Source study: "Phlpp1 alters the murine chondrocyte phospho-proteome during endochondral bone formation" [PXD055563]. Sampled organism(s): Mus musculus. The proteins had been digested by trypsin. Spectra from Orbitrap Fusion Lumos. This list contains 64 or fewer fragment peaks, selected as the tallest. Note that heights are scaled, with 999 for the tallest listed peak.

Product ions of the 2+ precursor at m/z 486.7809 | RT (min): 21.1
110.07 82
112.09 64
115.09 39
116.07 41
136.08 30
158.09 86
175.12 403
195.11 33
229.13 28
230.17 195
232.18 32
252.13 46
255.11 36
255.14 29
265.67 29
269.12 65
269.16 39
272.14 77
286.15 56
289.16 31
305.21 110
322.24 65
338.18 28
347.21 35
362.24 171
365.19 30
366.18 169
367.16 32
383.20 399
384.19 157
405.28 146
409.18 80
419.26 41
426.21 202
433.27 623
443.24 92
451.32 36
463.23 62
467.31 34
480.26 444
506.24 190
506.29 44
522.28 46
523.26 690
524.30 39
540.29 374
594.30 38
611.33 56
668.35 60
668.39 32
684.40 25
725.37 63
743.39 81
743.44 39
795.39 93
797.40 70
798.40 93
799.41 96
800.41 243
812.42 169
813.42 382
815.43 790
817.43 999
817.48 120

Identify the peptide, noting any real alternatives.
[TMTpro]-GAPPGNR
Est. probability: 99%

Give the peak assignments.
112.09 [immonium R-NH3]; 158.09 [y1-NH3]; 175.12 [y1]; 252.13 [internal PPG]; 269.12 [internal PGN]; 272.14 [y2-NH3]; 289.16 [y2]; 305.21 [whole tag]; 362.24 [b1]; 366.18 [internal PPGN]; 405.28 [a2]; 426.21 [y4-NH3]; 433.27 [b2]; 443.24 [y4]; 523.26 [y5-NH3]; 540.29 [y5]; 594.30 [y6-NH3]; 611.33 [y6]; 684.40 [b5]

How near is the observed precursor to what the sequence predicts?
Using the theoretical m/z of 486.7809, one obtains an error of -0.1 ppm.

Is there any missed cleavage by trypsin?
No missed sites.

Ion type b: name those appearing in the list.
b1, b2 and b5.